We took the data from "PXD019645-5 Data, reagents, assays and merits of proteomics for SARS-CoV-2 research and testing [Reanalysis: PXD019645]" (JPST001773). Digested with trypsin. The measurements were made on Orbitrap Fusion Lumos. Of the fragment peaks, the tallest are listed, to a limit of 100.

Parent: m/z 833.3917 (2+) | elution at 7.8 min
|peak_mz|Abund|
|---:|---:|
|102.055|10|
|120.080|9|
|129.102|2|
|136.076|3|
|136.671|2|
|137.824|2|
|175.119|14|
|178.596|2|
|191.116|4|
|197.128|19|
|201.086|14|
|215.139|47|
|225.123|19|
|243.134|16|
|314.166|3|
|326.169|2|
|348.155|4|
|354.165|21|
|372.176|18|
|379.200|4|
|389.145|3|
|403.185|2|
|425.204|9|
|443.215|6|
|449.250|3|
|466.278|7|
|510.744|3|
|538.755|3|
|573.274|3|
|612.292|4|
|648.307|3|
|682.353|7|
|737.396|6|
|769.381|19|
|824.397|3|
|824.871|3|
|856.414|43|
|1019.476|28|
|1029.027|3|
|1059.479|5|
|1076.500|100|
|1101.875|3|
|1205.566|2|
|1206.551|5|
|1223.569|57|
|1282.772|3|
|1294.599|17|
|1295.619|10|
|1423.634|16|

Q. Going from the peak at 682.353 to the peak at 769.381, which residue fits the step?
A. A residue mass of 87.032, that of serine (S), matches the observed gap of 87.028.

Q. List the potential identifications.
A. EIEAFGYSSSEYKR, 99%

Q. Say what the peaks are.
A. 175.119 (y1); 466.278 (y3); 682.353 (y5); 769.381 (y6); 856.414 (y7); 1019.476 (y8); 1076.500 (y9); 538.755 (y9++); 1223.569 (y10); 612.292 (y10++); 1294.599 (y11); 1423.634 (y12); 243.134 (b2); 372.176 (b3); 443.215 (b4); 449.250 (y3-NH3); 1059.479 (y9-NH3); 1205.566 (y10-H2O); 1206.551 (y10-NH3); 225.123 (b2-H2O); 354.165 (b3-H2O); 425.204 (b4-H2O); 102.055 (a1); 215.139 (a2); 824.397 (precursor-H2O++); 824.871 (precursor-NH3++); 201.086 (int EA); 348.155 (int EAF); 120.080 (Imm-F); 136.076 (Imm-Y)

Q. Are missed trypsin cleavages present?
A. 1; cleavage was missed after K13.

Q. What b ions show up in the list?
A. b2, b3 and b4.

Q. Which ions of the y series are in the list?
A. y1, y3, y5, y6, y7, y8, y9, y10, y11 and y12.